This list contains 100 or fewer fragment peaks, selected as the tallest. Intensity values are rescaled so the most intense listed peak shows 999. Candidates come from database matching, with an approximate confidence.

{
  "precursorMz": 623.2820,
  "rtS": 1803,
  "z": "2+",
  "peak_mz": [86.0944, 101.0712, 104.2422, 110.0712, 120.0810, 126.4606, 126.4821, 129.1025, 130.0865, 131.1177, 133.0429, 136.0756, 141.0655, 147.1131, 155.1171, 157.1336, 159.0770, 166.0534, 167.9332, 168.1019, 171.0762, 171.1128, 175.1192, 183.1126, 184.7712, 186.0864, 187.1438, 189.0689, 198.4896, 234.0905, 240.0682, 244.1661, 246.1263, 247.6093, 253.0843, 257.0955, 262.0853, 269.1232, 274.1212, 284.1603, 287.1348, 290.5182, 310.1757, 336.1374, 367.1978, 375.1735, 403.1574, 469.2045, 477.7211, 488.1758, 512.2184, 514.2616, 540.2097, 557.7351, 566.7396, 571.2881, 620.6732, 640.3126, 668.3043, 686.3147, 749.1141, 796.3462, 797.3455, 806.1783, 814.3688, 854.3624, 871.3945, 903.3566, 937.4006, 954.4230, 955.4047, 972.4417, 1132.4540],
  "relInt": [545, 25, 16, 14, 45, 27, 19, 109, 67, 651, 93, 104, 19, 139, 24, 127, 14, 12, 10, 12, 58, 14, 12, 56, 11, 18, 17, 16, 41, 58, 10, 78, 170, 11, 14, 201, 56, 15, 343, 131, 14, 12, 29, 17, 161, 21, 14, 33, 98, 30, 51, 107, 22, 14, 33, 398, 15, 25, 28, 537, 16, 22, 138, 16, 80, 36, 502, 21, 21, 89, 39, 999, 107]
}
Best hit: IC[Carbamidomethyl]THFM[Oxidation]QHR (confidence 0.90)
Mods: carbamidomethylation on C2 and oxidation on M6
Error: -3.9 ppm
Share of listed intensity explained: 46%
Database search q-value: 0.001
Protein's organism: Sordaria macrospora
Observed mass: 1244.549 Da
Residues the ladder does not order: F5-H8
Peak assignments: 86.0944 is imm(L/I) | 101.0712 is imm(Q) | 110.0712 is imm(H) | 120.0810 is imm(F) | 133.0429 is imm(C(cam)) | 175.1192 is y1+ | 234.0905 is internal C[Carbamidomethyl]T-CO | 246.1263 is a2+ | 247.6093 is b4-H2O++ | 262.0853 is internal C[Carbamidomethyl]T | 274.1212 is b2+ | 375.1735 is b3+ | 477.7211 is y7-H2O++ | 512.2184 is b4+ | 557.7351 is y8-H2O++ | 566.7396 is y8++ | 854.3624 is y6-NH3+ | 871.3945 is y6+ | 954.4230 is y7-H2O+ | 955.4047 is y7-NH3+ | 972.4417 is y7+

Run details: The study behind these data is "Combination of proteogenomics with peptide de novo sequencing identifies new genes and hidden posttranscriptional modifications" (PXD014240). Taxon: Sordaria macrospora. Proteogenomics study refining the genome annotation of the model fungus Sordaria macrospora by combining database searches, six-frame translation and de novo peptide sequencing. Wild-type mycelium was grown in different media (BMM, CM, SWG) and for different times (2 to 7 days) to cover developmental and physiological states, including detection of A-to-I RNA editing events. The sample: strain: R19027 (wild type); genotype: wild type; genome: PRJNA391581; material: mycelium; time: 7 days; medium: BMM liquid medium; method: trypsin digestion, pH 8. The proteins underwent trypsin digestion.